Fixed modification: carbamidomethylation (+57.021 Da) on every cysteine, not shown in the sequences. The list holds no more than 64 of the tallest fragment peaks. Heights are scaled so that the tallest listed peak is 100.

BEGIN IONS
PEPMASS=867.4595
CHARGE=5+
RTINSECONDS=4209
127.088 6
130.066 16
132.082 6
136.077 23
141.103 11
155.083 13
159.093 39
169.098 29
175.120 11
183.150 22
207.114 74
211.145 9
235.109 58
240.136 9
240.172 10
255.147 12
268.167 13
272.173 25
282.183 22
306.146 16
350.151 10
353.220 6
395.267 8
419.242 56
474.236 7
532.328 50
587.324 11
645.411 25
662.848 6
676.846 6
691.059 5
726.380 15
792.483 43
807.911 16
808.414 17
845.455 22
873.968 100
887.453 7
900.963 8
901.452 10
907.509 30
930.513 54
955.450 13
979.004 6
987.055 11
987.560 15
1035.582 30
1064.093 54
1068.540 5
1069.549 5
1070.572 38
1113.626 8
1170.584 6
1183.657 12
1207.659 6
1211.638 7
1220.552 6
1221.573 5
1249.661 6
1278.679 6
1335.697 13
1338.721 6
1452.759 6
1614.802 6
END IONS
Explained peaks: none made
Proposed peptide: unidentified

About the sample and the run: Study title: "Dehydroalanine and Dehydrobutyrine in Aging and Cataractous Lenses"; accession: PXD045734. Source organism: Homo sapiens. Conditions of this sample: material: lens fiber cells; extract: urea-insoluble fraction. Proteolysis was carried out with trypsin. The fragmentation method was HCD, and the measurements were made on Q Exactive.